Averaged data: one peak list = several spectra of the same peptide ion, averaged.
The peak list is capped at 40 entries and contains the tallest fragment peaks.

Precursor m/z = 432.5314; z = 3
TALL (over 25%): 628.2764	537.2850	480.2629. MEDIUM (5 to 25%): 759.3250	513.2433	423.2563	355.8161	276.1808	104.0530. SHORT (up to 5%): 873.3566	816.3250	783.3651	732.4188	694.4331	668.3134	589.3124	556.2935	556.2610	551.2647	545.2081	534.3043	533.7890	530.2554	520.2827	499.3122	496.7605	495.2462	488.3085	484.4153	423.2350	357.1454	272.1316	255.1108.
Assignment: DRPGSDMGGFTR, high
Mods: none; Elemental formula: C52H82N18O19S; Matched intensity: 84%; Backbone bonds with an ion: 6 of 11; Order not shown by the fragments: D1-R2, P3-S5, F10-R12
Annotated peaks:
104.0530: imm M
255.1108: b2-NH3
272.1316: b2
357.1454: int PGSD
423.2350: y3
480.2629: y4
495.2462: b5-H2O
513.2433: b5
537.2850: y5
545.2081: int PGSDMG
628.2764: b6
668.3134: y6
759.3250: b7
783.3651: y7
816.3250: b8
873.3566: b9

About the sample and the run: Species: Zea mays. Fragmentation: CID.